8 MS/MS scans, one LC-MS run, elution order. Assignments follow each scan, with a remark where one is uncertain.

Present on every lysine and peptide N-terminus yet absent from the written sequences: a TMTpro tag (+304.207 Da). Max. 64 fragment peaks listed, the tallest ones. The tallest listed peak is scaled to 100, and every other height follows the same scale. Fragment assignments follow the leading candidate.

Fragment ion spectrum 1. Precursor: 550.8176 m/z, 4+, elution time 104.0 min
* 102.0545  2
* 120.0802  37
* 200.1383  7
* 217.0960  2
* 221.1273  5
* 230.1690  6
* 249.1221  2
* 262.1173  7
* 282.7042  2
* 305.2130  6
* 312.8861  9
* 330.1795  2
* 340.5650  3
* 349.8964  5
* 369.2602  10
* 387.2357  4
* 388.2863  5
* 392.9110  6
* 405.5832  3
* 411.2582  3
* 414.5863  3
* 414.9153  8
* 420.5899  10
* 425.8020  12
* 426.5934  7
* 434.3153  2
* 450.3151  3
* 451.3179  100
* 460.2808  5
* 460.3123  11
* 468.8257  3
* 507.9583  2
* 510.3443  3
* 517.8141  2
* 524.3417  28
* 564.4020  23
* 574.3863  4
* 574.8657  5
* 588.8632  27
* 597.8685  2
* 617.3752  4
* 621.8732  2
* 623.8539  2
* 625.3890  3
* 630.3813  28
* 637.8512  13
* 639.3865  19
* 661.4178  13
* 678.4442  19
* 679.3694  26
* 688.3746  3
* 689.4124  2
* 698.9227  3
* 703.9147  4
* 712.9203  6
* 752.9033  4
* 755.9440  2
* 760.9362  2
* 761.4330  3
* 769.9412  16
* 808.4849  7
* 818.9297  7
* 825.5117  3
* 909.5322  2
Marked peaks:
  451.3179 y1 +K
  564.4020 y2 +I
  282.7042 y2^2
  678.4442 y3 +N
  825.5117 y4 +F
  369.2602 b1^2 +K
  425.8020 b2^2 +L
  637.8512 b5^2 +S(ph)QE
  688.3746 b6^2 +T
  818.9297 b8^2 +FN
  661.4178 y3-17
  808.4849 y4-17
  909.5322 y5-17
  460.3123 b3-98^2
  524.3417 b4-98^2
  588.8632 b5-98^2
  639.3865 b6-98^2
  679.3694 b6-18^2
  712.9203 b7-98^2
  752.9033 b7-18^2
  769.9412 b8-98^2
  221.1273 internal TF-28
  249.1221 internal TF
  262.1173 internal FN
  102.0545 imm(E)
  120.0802 imm(F)
  305.2130 tag ion
Potential peptides:
1) KLS(ph)QETFNIK, probability 99%
Precursor error: -3.3 ppm

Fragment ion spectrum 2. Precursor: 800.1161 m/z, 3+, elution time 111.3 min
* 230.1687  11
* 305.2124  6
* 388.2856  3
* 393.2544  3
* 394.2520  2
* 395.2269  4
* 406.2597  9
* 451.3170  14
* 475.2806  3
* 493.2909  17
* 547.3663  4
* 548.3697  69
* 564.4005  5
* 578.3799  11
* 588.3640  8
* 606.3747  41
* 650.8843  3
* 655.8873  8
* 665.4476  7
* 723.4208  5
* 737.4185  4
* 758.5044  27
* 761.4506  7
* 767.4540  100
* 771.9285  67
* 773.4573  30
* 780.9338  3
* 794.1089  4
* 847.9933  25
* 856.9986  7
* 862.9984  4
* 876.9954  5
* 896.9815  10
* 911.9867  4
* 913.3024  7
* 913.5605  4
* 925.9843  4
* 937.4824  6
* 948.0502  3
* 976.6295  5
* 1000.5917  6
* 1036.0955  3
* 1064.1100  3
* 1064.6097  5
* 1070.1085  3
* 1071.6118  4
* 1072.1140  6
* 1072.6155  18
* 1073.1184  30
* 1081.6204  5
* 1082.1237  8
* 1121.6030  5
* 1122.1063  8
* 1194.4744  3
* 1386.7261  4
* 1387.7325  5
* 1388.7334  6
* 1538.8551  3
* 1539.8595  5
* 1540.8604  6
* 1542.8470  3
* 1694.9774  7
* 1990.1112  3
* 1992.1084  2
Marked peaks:
  451.3170 y1 +K
  548.3697 y2 +P
  758.5044 y4 +PI
  896.9815 y13^2
  406.2597 b1 +T
  493.2909 b2 +S
  606.3747 b3 +L
  913.5605 b6 +PPI
  1000.5917 b7 +S
  655.8873 b10^2 +PGR
  737.4185 b11^2 +Y
  925.9843 b14^2 +S(ph)PI
  650.8843 y9-98^2
  1694.9774 y13-98
  847.9933 y13-98^2
  948.0502 y15-98^2
  475.2806 b2-18
  588.3640 b3-18
  1542.8470 b12-98
  771.9285 b12-98^2
  876.9954 b14-98^2
  578.3799 a3
  767.4540 precursor-98^3
  794.1089 precursor-18^3
  395.2269 internal SLPP
  305.2124 tag ion
Potential peptides:
1) TSLPPISPGRYS(ph)PIPK, probability 99%
Precursor error: -2.2 ppm

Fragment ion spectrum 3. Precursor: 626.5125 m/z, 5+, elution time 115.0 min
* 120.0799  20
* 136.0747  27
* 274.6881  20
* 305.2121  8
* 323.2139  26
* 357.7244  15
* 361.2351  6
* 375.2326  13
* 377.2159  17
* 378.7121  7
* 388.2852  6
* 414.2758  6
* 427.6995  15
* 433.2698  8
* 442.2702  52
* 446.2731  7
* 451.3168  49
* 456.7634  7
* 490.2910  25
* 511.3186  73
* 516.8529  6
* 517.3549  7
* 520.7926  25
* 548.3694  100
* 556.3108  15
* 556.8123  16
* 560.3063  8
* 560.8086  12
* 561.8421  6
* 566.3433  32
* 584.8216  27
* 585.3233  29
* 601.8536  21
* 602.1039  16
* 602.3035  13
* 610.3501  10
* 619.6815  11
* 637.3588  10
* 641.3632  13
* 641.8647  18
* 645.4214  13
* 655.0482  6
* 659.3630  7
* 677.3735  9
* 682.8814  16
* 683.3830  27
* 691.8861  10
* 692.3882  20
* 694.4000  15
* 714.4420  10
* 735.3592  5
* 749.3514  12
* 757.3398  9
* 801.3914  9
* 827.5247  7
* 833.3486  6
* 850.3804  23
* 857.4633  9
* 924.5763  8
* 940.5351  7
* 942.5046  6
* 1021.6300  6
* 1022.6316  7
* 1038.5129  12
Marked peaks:
  451.3168 y1 +K
  566.3433 y2 +D
  694.4000 y3 +Q
  857.4633 y4 +Y
  433.2698 b1 +Q
  490.2910 b2 +G
  637.3588 b3 +F
  749.3514 b10^2
  850.3804 b12^2 +SD
  677.3735 y3-17
  602.3035 b8-98^2
  801.3914 b12-98^2
  120.0799 imm(F)
  136.0747 imm(Y)
  305.2121 tag ion
Potential peptides:
1) QGFPDRES(ph)PVSDLTSTGLYQDK, probability 80%
2) none of these, probability 20%

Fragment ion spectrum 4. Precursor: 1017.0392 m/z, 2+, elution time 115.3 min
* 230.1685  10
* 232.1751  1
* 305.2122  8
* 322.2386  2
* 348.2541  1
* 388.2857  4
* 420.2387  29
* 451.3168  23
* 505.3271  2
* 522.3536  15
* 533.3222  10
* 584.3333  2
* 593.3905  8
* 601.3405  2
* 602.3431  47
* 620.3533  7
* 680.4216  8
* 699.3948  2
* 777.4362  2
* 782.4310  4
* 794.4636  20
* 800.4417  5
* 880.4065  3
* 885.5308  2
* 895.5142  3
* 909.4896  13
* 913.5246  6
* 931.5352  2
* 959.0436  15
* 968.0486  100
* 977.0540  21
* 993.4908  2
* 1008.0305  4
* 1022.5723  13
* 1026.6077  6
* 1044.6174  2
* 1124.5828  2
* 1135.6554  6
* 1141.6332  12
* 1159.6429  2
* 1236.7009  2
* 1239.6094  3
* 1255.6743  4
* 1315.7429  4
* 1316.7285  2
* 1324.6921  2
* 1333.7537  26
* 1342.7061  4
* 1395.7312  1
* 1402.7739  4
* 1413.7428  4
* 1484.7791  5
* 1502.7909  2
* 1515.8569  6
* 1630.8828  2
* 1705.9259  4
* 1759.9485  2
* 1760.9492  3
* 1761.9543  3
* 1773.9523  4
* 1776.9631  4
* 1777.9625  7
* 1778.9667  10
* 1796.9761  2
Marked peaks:
  451.3168 y1 +K
  522.3536 y2 +A
  593.3905 y3 +A
  680.4216 y4 +S
  794.4636 y5 +N
  909.4896 y6 +D
  1022.5723 y7 +L
  1135.6554 y8 +L
  1236.7009 y9 +T
  1333.7537 y10 +P
  420.2387 b1 +D
  533.3222 b2 +L
  1124.5828 b7
  1239.6094 b8 +D
  777.4362 y5-17
  1315.7429 y10-18
  1316.7285 y10-17
  1402.7739 y11-98
  1515.8569 y12-98
  602.3431 b3-98
  699.3948 b4-98
  800.4417 b5-98
  880.4065 b5-18
  913.5246 b6-98
  993.4908 b6-18
  1026.6077 b7-98
  1141.6332 b8-98
  1255.6743 b9-98
  1342.7061 b10-98
  1413.7428 b11-98
  1484.7791 b12-98
  505.3271 a2
  968.0486 precursor-98^2
  1008.0305 precursor-18^2
  305.2122 tag ion
Potential peptides:
1) DLS(ph)PTLLDNSAAK, probability 50%
2) DLS(ph)PTLIDNSAAK, probability 50%
Leucine and isoleucine cannot be told apart here.

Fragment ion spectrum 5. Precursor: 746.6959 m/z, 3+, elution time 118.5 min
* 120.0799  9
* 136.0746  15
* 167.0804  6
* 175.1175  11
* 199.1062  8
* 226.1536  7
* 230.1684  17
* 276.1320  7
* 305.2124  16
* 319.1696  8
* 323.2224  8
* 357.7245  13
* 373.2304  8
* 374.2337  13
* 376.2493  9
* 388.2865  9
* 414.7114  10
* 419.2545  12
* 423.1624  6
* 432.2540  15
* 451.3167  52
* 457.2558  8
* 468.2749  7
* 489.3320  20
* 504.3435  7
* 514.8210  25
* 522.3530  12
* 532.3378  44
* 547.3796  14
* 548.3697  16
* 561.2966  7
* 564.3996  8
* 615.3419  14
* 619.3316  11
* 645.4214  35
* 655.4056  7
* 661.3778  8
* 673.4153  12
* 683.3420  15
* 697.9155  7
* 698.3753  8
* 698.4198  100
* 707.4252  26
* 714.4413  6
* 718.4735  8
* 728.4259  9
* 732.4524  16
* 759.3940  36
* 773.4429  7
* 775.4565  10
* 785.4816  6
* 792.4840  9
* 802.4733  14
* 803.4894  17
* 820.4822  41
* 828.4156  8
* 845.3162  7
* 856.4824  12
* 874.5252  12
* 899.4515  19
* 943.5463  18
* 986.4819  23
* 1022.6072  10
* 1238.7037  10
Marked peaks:
  175.1175 y1 +R
  319.1696 y3 +GS
  432.2540 y4 +L
  561.2966 y5 +E
  759.3940 y7 +PT
  419.2545 b1 +N
  532.3378 b2 +I
  645.4214 b3 +I
  732.4524 b4 +S
  803.4894 b5 +A
  874.5252 b6 +A
  828.4156 y8-98
  414.7114 y8-98^2
  899.4515 y9-98
  986.4819 y10-98
  714.4413 b4-18
  785.4816 b5-18
  943.5463 b7-98
  504.3435 a2
  423.1624 internal AAS(ph)L
  305.2124 tag ion
Potential peptides:
1) NIISAAS(ph)LSAS(ph)PTELGSR, probability 95%
Precursor error: -0.3 ppm

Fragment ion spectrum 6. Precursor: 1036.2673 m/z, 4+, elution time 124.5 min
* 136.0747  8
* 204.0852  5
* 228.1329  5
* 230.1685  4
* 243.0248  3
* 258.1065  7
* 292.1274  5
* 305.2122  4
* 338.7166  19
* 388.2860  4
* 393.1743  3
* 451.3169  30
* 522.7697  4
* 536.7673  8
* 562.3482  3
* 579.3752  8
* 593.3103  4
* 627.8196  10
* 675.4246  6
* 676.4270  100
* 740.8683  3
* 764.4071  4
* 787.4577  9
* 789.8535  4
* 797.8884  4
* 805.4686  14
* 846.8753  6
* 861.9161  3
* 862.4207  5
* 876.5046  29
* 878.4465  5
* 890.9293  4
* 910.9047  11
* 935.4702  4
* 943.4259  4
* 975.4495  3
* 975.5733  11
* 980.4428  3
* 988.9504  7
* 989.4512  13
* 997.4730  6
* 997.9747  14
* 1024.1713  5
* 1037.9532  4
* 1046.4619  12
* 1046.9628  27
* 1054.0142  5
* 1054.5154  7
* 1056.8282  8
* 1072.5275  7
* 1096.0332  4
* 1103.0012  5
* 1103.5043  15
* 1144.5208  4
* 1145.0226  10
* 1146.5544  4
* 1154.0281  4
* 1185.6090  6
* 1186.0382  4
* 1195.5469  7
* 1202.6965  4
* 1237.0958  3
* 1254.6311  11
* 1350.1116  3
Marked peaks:
  451.3169 y1 +K
  579.3752 y2 +Q
  676.4270 y3 +P
  338.7166 y3^2
  805.4686 y4 +E
  876.5046 y5 +A
  975.5733 y6 +V
  1202.6965 y8 +NL
  764.4071 b4
  878.4465 b5 +N
  935.4702 b6 +G
  1072.5275 b7 +H
  536.7673 b7^2
  1185.6090 b8 +I
  593.3103 b8^2
  789.8535 b11^2 +S(ph)PE
  846.8753 b12^2 +N
  910.9047 b13^2 +Q
  988.9504 b15^2 +GV
  1046.4619 b16^2 +D
  1103.0012 b17^2 +I
  562.3482 y2-17
  787.4577 y4-18
  1054.5154 b7-18
  1254.6311 b9-98
  627.8196 b9-98^2
  740.8683 b11-98^2
  797.8884 b12-98^2
  861.9161 b13-98^2
  980.4428 b15-17^2
  997.4730 b16-98^2
  1037.9532 b16-17^2
  1054.0142 b17-98^2
  1144.5208 b18-18^2
  1145.0226 b18-17^2
  1195.5469 b19-17^2
  228.1329 internal LN
  258.1065 internal QE
  292.1274 internal YQ
  393.1743 internal TYQ
  136.0747 imm(Y)
  305.2122 tag ion
  862.4207 b13-98^2 iso1
  989.4512 b15^2 iso1
  997.9747 b16-98^2 iso1
  1046.9628 b16^2 iso1
Potential peptides:
1) TTQENGHIS(ph)PENQGVDITTYQELNLVAEPQK, probability 99%
Precursor error: -2.4 ppm

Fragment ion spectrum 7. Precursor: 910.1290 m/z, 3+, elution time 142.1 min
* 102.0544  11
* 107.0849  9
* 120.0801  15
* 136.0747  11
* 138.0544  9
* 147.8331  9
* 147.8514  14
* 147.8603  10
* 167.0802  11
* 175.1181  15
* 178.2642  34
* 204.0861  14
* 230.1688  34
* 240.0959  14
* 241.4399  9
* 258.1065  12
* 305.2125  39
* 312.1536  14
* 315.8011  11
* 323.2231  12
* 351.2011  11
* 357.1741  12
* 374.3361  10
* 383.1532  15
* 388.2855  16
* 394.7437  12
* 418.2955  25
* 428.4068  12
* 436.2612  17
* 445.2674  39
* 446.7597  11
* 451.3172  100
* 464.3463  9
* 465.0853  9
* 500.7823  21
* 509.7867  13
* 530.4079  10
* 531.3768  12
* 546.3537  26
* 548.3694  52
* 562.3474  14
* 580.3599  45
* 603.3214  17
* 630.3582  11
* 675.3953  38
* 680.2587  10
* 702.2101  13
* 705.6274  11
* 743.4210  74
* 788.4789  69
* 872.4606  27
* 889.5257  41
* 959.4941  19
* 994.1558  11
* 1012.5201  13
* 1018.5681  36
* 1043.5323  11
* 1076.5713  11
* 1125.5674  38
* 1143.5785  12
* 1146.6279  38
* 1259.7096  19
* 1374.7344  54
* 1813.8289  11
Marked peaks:
  451.3172 y1 +K
  580.3599 y2 +E
  743.4210 y3 +Y
  872.4606 y4 +E
  959.4941 y5 +S
  418.2955 b1 +I
  546.3537 b2 +Q
  675.3953 b3 +E
  788.4789 b4 +I
  889.5257 b5 +T
  1018.5681 b6 +E
  1146.6279 b7 +Q
  1259.7096 b8 +L
  1374.7344 b9 +D
  562.3474 y2-18
  1143.5785 y7-98
  240.0959 internal QE-18
  258.1065 internal QE
  357.1741 internal QLD
  102.0544 imm(E)
  136.0747 imm(Y)
  305.2125 tag ion
Potential peptides:
1) IQEITEQLDIT(ph)TSEYEK, probability 50%
2) IQEITEQLDITT(ph)SEYEK, probability 45%
The fragments leave the site open.

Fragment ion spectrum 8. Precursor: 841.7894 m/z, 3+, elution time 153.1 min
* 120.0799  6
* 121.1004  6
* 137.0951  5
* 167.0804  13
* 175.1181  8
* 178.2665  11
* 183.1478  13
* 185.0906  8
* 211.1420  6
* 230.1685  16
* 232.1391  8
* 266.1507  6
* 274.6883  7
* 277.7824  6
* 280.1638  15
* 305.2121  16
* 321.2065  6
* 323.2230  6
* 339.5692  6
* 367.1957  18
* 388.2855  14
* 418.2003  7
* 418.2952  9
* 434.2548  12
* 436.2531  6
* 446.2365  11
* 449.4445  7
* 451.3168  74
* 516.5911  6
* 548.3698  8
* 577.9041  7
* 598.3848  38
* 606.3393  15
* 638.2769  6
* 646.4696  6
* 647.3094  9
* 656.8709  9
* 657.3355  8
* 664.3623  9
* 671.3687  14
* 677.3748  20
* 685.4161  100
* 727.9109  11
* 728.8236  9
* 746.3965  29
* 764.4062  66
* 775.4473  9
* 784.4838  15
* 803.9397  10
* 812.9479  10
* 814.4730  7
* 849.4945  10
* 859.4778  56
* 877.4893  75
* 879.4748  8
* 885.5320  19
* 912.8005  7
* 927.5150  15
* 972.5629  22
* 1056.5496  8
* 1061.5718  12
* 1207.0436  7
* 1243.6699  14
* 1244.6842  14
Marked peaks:
  451.3168 y1 +K
  598.3848 y2 +F
  685.4161 y3 +S
  784.4838 y4 +V
  885.5320 y5 +T
  972.5629 y6 +S
  434.2548 b1 +E
  606.3393 b3 +TA
  677.3748 b4 +A
  764.4062 b5 +S
  877.4893 b6 +L
  1061.5718 b8 +PS
  746.3965 b5-18
  859.4778 b6-18
  1243.6699 b10-98
  849.4945 a6
  167.0804 internal PS-18
  183.1478 internal LP-28
  185.0906 internal PS
  211.1420 internal LP
  120.0799 imm(F)
  305.2121 tag ion
  1244.6842 b10-98 iso1
Potential peptides:
1) ETAASLPSLS(ph)PLSTVSFK, probability 95%
Precursor error: -2.6 ppm

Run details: Digestion of the proteins employed trypsin. Fragmentation used: HCD.